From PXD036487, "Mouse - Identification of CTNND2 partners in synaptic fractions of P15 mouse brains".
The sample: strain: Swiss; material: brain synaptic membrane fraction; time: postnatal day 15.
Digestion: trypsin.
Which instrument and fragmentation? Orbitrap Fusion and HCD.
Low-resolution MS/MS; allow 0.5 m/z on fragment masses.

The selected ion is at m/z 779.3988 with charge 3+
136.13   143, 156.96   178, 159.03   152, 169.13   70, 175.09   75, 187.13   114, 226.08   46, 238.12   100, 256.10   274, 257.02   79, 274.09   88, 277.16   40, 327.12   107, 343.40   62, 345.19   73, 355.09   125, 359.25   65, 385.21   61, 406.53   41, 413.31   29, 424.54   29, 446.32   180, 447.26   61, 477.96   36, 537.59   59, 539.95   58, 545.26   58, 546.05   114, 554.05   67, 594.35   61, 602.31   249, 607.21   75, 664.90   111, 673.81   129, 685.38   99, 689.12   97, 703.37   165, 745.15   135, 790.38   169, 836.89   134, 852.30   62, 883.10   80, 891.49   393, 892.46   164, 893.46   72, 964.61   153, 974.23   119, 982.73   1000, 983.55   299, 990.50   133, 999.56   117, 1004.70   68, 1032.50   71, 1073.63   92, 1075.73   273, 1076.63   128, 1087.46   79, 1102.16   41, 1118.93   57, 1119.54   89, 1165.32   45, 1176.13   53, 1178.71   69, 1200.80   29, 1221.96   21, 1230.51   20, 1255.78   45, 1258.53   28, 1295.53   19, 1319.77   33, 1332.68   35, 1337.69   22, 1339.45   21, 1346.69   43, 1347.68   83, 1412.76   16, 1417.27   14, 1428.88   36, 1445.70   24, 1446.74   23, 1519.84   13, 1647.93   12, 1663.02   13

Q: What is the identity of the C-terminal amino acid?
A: That is arginine (R).

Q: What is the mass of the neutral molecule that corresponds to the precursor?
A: The value is 2335.175 Da, the product of (m/z − 1.00728) and 3.

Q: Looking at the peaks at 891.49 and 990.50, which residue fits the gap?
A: The step is 99.01; valine (V) has residue mass 99.07 and matches it.

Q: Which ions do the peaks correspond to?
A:
- y19²⁺, 982.73
- y9, 891.49
- b3-H2O, 256.10
- y21²⁺, 1075.73
- y6, 602.31
- y4, 446.32
- y8, 790.38
- y7, 703.37
- y9 iso1, 892.46
- a2, 159.03
- immonium Y, 136.13
- y10, 990.50
- b13²⁺, 673.81
- b10, 999.56
- b2, 187.13
- b13-H2O²⁺, 664.90
- y7-H2O or a7, 685.38
- y22²⁺, 1119.54
- b3, 274.09
- y1, 175.09
- a4, 345.19
- y20²⁺, 1032.50
- b2-H2O, 169.13
- y3, 359.25
- y4 iso1, 447.26
- y5, 545.26
- b11-H2O²⁺, 539.95
- b13, 1346.69
- b14, 1445.70
- b14 iso1, 1446.74
- y13, 1337.69

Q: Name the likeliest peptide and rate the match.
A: VSSVPSRAQSPSYVTSTGVSPSR, very high

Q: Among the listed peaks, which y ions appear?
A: y1, y3, y4, y5, y6, y7, y8, y9, y10, y13, y19, y20, y21 and y22.

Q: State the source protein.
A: Plakophilin-4 (Pkp4, Q68FH0), residues 211 to 233.

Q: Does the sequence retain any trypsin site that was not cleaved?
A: Uncut after R7; total 1.

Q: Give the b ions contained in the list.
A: b2, b3, b10, b13 and b14.